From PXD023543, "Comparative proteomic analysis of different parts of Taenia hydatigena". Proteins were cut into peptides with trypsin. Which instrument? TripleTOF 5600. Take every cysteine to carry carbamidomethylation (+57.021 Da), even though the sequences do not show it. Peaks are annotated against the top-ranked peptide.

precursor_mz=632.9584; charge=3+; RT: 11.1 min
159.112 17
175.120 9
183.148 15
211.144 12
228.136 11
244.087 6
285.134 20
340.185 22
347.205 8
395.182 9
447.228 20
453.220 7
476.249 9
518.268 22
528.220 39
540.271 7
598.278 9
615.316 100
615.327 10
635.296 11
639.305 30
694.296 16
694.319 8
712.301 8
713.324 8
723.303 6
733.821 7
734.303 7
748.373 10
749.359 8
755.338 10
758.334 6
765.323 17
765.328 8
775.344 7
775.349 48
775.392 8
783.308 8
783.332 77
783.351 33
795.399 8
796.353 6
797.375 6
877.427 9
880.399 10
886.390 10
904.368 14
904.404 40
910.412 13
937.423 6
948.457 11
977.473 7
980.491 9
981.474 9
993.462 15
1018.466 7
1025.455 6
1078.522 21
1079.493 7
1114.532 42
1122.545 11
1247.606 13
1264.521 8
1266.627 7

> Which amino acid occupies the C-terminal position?
R = arginine.

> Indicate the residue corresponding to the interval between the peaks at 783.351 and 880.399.
Difference 97.048, in line with proline (P) (residue mass 97.053).

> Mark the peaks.
- y1, 175.12
- y4, 447.23
- y5, 518.27
- y6, 615.32
- y7, 775.35
- y8, 904.40
- y10, 1114.53
- b2, 285.13
- b4, 528.22
- b6, 712.30
- b7, 783.35
- b8, 880.40
- b9, 993.46
- y7-NH3, 758.33
- y8-H2O, 886.39
- b3-H2O, 395.18
- b6-H2O, 694.30
- b7-H2O, 765.33
- b11-H2O, 1264.52
- int PI-CO, 183.15
- int PI, 211.14
- int PIE, 340.19

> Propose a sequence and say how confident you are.
HFQDPSAPIECPAGSQR (very strong)

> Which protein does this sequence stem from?
Collagen alpha-1(IV) chain (TASK_LOCUS3421, A0A158R7A0, Taenia asiatica), residues 3278 to 3294.

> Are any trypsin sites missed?
Missed sites: 0.

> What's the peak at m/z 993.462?
The signal at m/z 993.462 corresponds to b9, namely the first 9 residues (HFQDPSAPI), charge 1+.

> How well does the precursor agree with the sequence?
The expected m/z is 632.9601, making the error -2.7 ppm.